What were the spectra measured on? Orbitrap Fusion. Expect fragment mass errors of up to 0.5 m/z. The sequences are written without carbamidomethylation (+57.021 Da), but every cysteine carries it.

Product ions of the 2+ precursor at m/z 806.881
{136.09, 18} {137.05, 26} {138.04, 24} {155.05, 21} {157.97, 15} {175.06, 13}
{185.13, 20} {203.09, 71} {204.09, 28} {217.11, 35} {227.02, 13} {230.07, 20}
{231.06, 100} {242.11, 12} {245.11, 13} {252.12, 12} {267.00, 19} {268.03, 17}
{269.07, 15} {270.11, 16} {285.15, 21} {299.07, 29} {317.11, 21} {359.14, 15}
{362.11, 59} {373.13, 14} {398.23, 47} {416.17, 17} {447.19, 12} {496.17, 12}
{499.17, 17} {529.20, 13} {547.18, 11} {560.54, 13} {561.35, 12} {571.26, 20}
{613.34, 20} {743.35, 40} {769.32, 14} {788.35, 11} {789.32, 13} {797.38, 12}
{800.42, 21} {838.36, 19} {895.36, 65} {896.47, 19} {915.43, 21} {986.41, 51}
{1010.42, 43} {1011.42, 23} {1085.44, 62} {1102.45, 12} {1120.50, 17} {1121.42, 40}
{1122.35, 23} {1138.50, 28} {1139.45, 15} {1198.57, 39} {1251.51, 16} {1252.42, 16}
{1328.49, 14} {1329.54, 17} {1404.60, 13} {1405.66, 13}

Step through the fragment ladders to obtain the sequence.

The precursor's neutral mass is 1611.747 Da, given m/z 806.881 and charge 2+.

y ions read from the C-terminal end; the starting point is water plus a proton (19.018):
y? 155.05: +136.03 = a gap, left open
y? 270.11: +115.06 = D
y? 398.23: +128.12 = possibly K/Q, or A + G
y? 499.17: +100.94 = T
y? 613.34: +114.17 = N
y? 838.36: +225.02 = possibly K/Q + P
y? 895.36: +57.00 = G
y? 1010.42: +115.06 = D
y? 1138.50: +128.08 = K/Q
y? 1251.51: +113.01 = L/I
From the final y ion to the full peptide (MH+): 361.24 = a gap, left open

b series, reading in from the N-terminus, initial value a proton (1.007):
b2 231.06: +230.05 = possibly D + D, or E + T, or M + V
b3 362.11: +131.05 = M

These singly charged ions give only part of the sequence: [230.05]ML(K/Q)DG[225.02]NT[128.12]D[136.03]. I and L are not distinguished.

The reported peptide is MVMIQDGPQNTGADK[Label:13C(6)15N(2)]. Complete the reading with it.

230.05 = MV (calculated 230.109)
225.02 = PQ (calculated 225.111)
128.12 = GA (calculated 128.059)
136.03 = K[Label:13C(6)15N(2)] (calculated 136.109)
Total: 1611.748 Da calculated, 1611.747 Da from the precursor.

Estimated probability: 99%
Ion assignments: [(137.05, "y1-H2O"), (155.05, "y1"), (203.09, "a2"), (231.06, "b2"), (252.12, "y2-H2O"), (270.11, "y2"), (362.11, "b3"), (398.23, "y4"), (447.19, "a4"), (499.17, "y5"), (613.34, "y6"), (838.36, "y8"), (895.36, "y9"), (896.47, "y9 isotope"), (1010.42, "y10"), (1011.42, "y10 isotope"), (1120.50, "y11-H2O"), (1121.42, "y11-NH3"), (1122.35, "y11-NH3 isotope"), (1138.50, "y11"), (1139.45, "y11 isotope"), (1251.51, "y12")]